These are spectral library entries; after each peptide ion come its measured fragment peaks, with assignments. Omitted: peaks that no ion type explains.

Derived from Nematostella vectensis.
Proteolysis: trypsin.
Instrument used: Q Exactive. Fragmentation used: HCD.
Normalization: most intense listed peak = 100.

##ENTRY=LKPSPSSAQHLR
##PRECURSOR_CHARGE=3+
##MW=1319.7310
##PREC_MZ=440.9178
# Ion m/z	norm. int.	Annotation
110.072	23	imm H
157.109	4	y1-H2O+
175.119	19	y1+
242.186	14	b2+
288.203	5	y2+
356.202	4	y6++
360.524	4	y10+++
425.263	8	y3+
448.241	100	y8++
491.756	24	y9++
540.282	25	y10++
553.315	5	y4+
624.355	4	y5+
711.383	17	y6+
798.417	17	y7+
895.472	33	y8+
982.507	9	y9+
Confidence in the match: 0.99

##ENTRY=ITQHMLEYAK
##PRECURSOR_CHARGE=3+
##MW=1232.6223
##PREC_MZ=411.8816
# Ion m/z	norm. int.	Annotation
86.097	100	imm L/I
110.072	11	imm H
129.102	18	y1-H2O+
130.086	8	y1-NH3+
136.076	6	imm Y
147.113	14	y1+
187.144	6	a2+
218.150	7	y2+
230.113	6	int. TQ
381.215	7	y3+
446.223	15	y7++
501.246	10	y8-H2O++
501.741	8	y8-NH3++
510.256	4	y4+
560.775	8	y9++
623.337	7	y5+
754.378	8	y6+
891.439	11	y7+
Confidence in the match: 0.99

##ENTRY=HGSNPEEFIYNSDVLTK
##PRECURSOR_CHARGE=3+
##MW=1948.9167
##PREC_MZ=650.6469
# Ion m/z	norm. int.	Annotation
136.076	98	imm Y
147.113	43	y1+
248.160	18	y2+
303.120	17	b6-NH3++
361.244	31	y3+
376.154	22	b7++
396.163	63	b4+
622.257	30	b6+
662.371	36	y6+
751.297	100	b7+
776.416	48	y7+
898.367	82	b8+
939.477	87	y8+
1011.444	28	b9+
1052.566	20	y9+
Confidence in the match: 0.99